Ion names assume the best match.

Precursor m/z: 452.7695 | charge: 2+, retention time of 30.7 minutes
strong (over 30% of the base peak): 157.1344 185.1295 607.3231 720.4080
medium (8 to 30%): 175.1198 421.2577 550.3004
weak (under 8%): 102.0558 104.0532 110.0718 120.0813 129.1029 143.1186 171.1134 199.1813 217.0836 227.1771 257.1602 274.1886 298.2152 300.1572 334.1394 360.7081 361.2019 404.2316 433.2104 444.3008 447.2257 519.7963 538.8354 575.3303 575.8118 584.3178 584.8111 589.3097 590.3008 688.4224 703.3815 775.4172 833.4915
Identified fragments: 102.06 = immonium E, 120.08 = immonium F, 143.12 = internal LG-CO, 157.13 = a2, 171.11 = internal LG, 175.12 = y1, 185.13 = b2, 199.18 = internal LL-CO, 227.18 = internal LL, 257.16 = y2-NH3, 274.19 = y2, 298.22 = b3, 300.16 = internal LGE, 334.14 = internal GEF, 360.71 = y6++, 404.23 = y3-NH3, 421.26 = y3, 433.21 = internal GEFV, 447.23 = internal LGEF, 550.30 = y4, 589.31 = y5-H2O, 590.30 = y5-NH3, 607.32 = y5, 703.38 = y6-NH3, 720.41 = y6, 833.49 = y7
Peptide: ALLGEFVR, 99%
Modifications: none | Chemical formula: C42H69N11O11 | Calculated monoisotopic mass: 903.5178 Da | Precursor error: +7.3 ppm | Bond coverage: 7 of 7 | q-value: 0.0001 | From protein: Helicase (C3Y92_03985, A0A4P6HH53) | Location: 12-19 | Precursor neutral mass: 903.524 Da | Residues whose order the peaks leave open: none

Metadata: Sample details: material: cells; genotype: wild type; treatment: electron donor: methanol; dose: 20 mM; medium: sulfate basal medium with cobalt and vitamin B12; time: mid-exponential phase. Digestion enzyme: trypsin. For these measurements the instrument was Orbitrap Exploris 480 and fragmentation was done by HCD.